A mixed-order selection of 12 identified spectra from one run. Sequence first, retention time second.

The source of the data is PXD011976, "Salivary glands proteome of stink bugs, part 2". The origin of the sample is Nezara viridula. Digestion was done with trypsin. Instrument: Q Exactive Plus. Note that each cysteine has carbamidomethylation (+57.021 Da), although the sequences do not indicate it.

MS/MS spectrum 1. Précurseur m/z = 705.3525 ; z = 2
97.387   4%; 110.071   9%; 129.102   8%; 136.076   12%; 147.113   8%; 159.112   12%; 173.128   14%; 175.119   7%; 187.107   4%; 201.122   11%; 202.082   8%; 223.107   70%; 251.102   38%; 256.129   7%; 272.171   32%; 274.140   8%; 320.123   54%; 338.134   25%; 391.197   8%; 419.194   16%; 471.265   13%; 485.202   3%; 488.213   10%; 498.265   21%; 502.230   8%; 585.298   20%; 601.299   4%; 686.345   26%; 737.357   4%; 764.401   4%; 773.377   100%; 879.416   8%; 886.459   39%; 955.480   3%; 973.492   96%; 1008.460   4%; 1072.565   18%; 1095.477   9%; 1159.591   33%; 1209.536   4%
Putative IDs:
- SYSVSISTSPEPR [0.99]
Identified fragments: 773.377 y7, 973.492 y9, 223.107 a2, 320.123 b3-H2O, 886.459 y8, 251.102 b2, 1159.591 y11, 272.171 y2, 686.345 y6, 338.134 b3, 498.265 y4, 585.298 y5, 1072.565 y10, 419.194 b4-H2O, 173.128 int. SI-CO, 136.076 immonium Y, 159.112 int. SV-CO, 201.122 int. SI, 274.140 int. SVS, 256.129 int. SVS-H2O, 175.119 y1, 187.107 int. SV, 955.480 y9-H2O
tR = 24.8 min

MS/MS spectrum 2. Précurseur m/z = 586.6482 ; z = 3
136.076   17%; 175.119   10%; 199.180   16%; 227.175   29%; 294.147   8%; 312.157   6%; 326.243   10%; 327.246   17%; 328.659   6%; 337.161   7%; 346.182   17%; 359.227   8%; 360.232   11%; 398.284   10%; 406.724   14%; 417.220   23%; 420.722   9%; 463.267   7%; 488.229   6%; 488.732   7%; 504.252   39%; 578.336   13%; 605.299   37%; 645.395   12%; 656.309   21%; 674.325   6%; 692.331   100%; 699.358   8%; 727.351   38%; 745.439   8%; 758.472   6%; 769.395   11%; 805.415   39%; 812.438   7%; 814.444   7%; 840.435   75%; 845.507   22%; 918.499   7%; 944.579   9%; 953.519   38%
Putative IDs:
- AQHYGGLLLLSTSAGNR [0.99]
Identified fragments: 692.331 y7, 840.435 b8, 504.252 y5, 805.415 y8, 953.519 b9, 727.351 b7, 605.299 y6, 227.175 int. LL, 417.220 y4, 136.076 immonium Y, 346.182 y3, 199.180 int. LL-CO, 175.119 y1, 420.722 b8++, 294.147 y6-H2O++, 699.358 a7, 337.161 b3, 918.499 y9, 812.438 a8, 674.325 y7-H2O
tR = 35.8 min

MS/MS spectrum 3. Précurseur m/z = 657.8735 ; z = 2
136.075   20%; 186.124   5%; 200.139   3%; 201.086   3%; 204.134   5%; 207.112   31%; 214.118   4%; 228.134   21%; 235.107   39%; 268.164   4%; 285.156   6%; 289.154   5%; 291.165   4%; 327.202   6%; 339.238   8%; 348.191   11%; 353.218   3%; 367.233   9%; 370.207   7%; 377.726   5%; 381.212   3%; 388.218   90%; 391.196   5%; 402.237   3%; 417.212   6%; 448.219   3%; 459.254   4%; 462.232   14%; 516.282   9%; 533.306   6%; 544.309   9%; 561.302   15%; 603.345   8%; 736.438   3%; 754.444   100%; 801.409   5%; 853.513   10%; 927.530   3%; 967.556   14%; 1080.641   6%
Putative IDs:
- AYLNVPLGVPSGK [0.99]
Identified fragments: 754.444 y8, 388.218 y4, 235.107 b2, 207.112 a2, 228.134 int. LN, 136.075 immonium Y, 561.302 b5, 462.232 b4, 967.556 y10, 348.191 b3, 853.513 y9, 544.309 y6, 367.233 int. VPLG, 370.207 y4-H2O, 327.202 int. LNV, 533.306 a5, 1080.641 y11, 204.134 y2, 377.726 y8++, 186.124 y2-H2O, 391.196 int. YLN, 214.118 int. NV, 291.165 y3, 268.164 int. PLG, 736.438 y8-H2O, 200.139 int. LN-CO, 927.530 b9
tR = 37.6 min

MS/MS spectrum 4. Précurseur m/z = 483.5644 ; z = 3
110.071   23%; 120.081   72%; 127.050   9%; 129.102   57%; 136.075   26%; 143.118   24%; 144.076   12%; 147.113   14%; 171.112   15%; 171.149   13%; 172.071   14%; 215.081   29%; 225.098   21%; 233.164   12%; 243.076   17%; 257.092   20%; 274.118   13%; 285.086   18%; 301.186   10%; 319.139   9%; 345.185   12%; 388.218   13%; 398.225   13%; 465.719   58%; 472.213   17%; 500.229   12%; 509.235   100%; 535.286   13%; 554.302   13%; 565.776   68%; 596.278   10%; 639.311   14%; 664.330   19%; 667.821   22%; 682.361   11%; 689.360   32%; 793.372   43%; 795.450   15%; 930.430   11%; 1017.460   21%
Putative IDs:
- NGFISHEEFSGPK [0.99]
Identified fragments: 509.235 y9++, 120.081 immonium F, 565.776 y10++, 465.719 y8++, 129.102 y1-H2O, 793.372 y7, 110.071 immonium H, 667.821 y12++, 225.098 int. SH, 1017.460 y9, 664.330 y6, 147.113 y1, 172.071 b2, 639.311 y11++, 388.218 y4, 535.286 y5, 144.076 a2, 500.229 y9-H2O++, 930.430 y8, 301.186 y3, 319.139 b3
tR = 24.5 min

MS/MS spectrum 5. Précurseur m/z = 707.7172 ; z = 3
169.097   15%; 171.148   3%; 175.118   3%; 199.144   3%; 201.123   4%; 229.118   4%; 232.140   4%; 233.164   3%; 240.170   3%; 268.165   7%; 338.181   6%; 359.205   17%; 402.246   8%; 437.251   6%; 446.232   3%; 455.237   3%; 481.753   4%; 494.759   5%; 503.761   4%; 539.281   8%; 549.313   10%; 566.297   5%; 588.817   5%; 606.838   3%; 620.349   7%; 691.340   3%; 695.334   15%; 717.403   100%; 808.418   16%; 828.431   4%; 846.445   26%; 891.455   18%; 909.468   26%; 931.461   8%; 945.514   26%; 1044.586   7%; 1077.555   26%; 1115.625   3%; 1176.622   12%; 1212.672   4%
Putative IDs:
- TVHVEEITPAVVEPAFGIGR [0.99]
Identified fragments: 717.403 y7, 909.468 b8, 1077.555 b10, 846.445 y8, 945.514 y9, 891.455 b8-H2O, 359.205 y7++, 808.418 b7, 695.334 b6, 169.097 int. PA, 1176.622 b11, 549.313 y5, 402.246 y4, 539.281 b10++, 1044.586 y10, 620.349 y6, 268.165 int. PAV, 338.181 b3, 437.251 b4, 588.817 b11++, 494.759 b9-H2O++, 566.297 b5, 232.140 y2, 229.118 int. VE, 1212.672 y12, 201.123 b2, 828.431 y8-H2O, 503.761 b9++, 455.237 b8++, 446.232 b8-H2O++, 171.148 int. VV-CO, 175.118 y1, 1115.625 y11, 199.144 int. VV, 606.838 y12++
tR = 43.6 min

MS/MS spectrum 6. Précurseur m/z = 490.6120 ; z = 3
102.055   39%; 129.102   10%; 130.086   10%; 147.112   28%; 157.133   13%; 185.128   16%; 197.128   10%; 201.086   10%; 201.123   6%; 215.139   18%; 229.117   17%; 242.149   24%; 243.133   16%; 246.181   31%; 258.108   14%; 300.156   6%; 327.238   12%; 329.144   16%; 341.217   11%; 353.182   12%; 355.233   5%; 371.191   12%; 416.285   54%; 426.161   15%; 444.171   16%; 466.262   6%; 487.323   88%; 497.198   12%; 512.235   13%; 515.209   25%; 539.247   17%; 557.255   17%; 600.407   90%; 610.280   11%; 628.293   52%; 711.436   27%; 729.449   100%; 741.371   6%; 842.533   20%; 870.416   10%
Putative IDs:
- LDAEGAALELAGLVK [0.99]
Identified fragments: 729.449 y7, 600.407 y6, 487.323 y5, 416.285 y4, 628.293 b7, 102.055 immonium E, 246.181 y2, 147.112 y1, 711.436 y7-H2O, 242.149 int. LAG, 842.533 y8, 215.139 int. LE-CO, 539.247 b6-H2O, 229.117 b2, 557.255 b6, 185.128 int. AL, 243.133 int. LE, 329.144 int. AEGA, 258.108 int. AEG, 157.133 int. AL-CO, 371.191 int. ELAG, 341.217 int. AGLV, 610.280 b7-H2O, 130.086 y1-NH3, 129.102 y1-H2O, 870.416 b9, 201.086 int. AE, 201.123 a2, 741.371 b8, 300.156 b3, 355.233 int. LAGL
tR = 54.7 min

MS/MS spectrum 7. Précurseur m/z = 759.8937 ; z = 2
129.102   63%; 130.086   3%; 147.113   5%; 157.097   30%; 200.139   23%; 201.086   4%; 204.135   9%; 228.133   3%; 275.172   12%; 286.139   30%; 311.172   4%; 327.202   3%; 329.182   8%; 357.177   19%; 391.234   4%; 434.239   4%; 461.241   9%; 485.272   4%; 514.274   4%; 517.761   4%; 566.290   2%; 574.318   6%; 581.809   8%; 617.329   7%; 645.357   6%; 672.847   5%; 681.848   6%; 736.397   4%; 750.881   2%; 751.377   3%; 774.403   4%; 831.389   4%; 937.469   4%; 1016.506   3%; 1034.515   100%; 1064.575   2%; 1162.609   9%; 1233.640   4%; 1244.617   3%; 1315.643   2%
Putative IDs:
- GVEAKPYEALGEAGK [0.99]
Identified fragments: 1034.515 y10, 129.102 a2, 157.097 b2, 286.139 b3, 200.139 int. AK, 357.177 b4, 275.172 y3, 1162.609 y11, 204.135 y2, 581.809 y11++, 329.182 a4, 617.329 y12++, 645.357 y7, 574.318 y6, 681.848 y13++, 672.847 y13-H2O++, 147.113 y1, 937.469 y9, 1233.640 y12, 201.086 int. EA, 774.403 y8, 517.761 y10++, 485.272 b5, 1244.617 b12, 1016.506 y10-H2O, 751.377 parent-NH3++, 130.086 y1-NH3, 750.881 parent-H2O++, 1315.643 b13
tR = 22.1 min

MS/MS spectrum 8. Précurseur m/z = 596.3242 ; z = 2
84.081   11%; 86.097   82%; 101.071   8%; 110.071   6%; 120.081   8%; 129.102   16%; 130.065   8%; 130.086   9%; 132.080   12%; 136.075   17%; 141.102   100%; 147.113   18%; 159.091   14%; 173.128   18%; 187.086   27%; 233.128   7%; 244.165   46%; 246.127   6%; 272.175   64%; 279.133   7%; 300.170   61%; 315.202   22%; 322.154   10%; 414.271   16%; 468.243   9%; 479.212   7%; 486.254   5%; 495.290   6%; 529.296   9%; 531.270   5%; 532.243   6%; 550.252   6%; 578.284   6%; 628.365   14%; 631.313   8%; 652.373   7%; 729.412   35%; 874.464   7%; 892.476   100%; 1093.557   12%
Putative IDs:
- LWYTVDVAPK [0.99]
Identified fragments: 892.476 y8, 86.097 immonium L/I, 272.175 a2, 300.170 b2, 244.165 y2, 729.412 y7, 315.202 y3, 147.113 y1, 136.075 immonium Y, 414.271 y4, 129.102 y1-H2O, 159.091 immonium W, 628.365 y6, 84.081 immonium K-NH3, 130.086 y1-NH3, 529.296 y5, 479.212 int. YTVD, 874.464 y8-H2O, 531.270 y9-NH3++
tR = 37.6 min

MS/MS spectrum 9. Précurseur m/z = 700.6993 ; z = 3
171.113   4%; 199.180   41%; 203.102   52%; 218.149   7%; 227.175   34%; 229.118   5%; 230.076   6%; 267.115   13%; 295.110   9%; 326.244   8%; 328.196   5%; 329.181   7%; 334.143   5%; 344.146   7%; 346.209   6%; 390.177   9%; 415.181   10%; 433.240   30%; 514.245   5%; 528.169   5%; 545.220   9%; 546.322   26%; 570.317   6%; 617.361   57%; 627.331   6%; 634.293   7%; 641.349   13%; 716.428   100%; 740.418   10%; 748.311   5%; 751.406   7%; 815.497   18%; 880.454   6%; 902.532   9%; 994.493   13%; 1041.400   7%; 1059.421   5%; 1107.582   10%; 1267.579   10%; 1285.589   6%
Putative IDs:
- LIVEDAVNDDNSVVALSQAK [0.99]
Identified fragments: 716.428 y7, 617.361 y6, 199.180 a2, 227.175 b2, 433.240 y4, 546.322 y5, 815.497 y8, 641.349 b6, 740.418 b7, 1267.579 b12-H2O, 415.181 int. VEDA, 902.532 y9, 326.244 b3, 344.146 int. VED, 218.149 y2, 329.181 y3-NH3, 1285.589 b12, 346.209 y3, 570.317 b5, 230.076 int. ND, 229.118 int. VE, 328.196 y3-H2O, 171.113 int. AV
tR = 38.0 min

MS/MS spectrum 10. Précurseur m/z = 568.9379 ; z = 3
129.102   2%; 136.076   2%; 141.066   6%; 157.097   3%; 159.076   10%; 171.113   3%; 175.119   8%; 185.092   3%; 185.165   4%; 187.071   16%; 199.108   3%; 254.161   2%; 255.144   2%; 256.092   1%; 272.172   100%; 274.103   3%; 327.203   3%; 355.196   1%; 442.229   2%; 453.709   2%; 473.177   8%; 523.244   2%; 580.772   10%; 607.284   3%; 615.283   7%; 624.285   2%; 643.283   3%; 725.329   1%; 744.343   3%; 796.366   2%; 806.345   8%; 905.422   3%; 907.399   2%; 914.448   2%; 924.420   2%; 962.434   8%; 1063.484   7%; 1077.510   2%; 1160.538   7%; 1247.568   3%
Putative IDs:
- GESPTGVYGIHGYDPR [0.99]
Identified fragments: 272.172 y2, 187.071 b2, 159.076 a2, 473.177 int. HGYD, 175.119 y1, 607.284 y5, 157.097 int. GV, 185.092 int. SP, 274.103 b3, 199.108 int. PT, 744.343 y6, 171.113 int. GI, 129.102 int. GV-CO, 254.161 y2-H2O, 914.448 y8, 1077.510 y9, 255.144 y2-NH3, 136.076 immonium Y, 256.092 b3-H2O, 355.196 int. PTGV
tR = 26.1 min

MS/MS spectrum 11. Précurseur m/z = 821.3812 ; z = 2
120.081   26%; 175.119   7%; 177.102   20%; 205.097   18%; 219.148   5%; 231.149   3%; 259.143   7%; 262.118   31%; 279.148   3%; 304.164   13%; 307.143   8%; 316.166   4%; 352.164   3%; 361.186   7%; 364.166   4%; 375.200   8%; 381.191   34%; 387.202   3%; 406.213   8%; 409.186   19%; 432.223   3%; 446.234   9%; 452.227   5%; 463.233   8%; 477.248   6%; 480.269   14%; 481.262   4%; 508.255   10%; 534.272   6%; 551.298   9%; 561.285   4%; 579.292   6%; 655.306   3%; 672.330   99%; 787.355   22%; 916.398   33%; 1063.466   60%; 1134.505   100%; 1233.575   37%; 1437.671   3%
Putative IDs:
- GFGFVAFEDPEAAER [0.99]
Identified fragments: 1134.505 y10, 672.330 y6, 1063.466 y9, 1233.575 y11, 381.191 a4, 916.398 y8, 262.118 b3, 120.081 immonium F, 787.355 y7, 177.102 a2, 409.186 b4, 205.097 b2, 304.164 y2, 508.255 b5, 446.234 y4, 551.298 a6, 375.200 y3, 175.119 y1, 579.292 b6, 561.285 b6-H2O, 352.164 int. FGF, 1437.671 y13, 655.306 y6-NH3
tR = 46.3 min

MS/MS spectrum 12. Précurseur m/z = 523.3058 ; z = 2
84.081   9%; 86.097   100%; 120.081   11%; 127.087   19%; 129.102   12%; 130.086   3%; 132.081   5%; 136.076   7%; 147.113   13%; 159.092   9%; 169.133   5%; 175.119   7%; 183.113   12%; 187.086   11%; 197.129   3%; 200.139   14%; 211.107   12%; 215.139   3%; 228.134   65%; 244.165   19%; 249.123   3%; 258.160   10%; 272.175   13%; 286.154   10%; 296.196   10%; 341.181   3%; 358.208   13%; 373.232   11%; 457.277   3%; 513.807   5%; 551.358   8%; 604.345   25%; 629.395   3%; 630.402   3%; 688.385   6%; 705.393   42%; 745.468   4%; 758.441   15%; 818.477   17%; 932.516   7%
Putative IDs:
- LNITFVNPK [0.99]
Identified fragments: 86.097 immonium L/I, 228.134 b2, 705.393 y6, 604.345 y5, 244.165 y2, 818.477 y7, 200.139 a2, 358.208 y3, 147.113 y1, 129.102 y1-H2O, 211.107 b2-NH3, 120.081 immonium F, 84.081 immonium K-NH3, 932.516 y8, 130.086 y1-NH3, 457.277 y4, 215.139 int. IT, 341.181 y3-NH3, 249.123 int. TF, 197.129 int. IT-H2O
tR = 33.7 min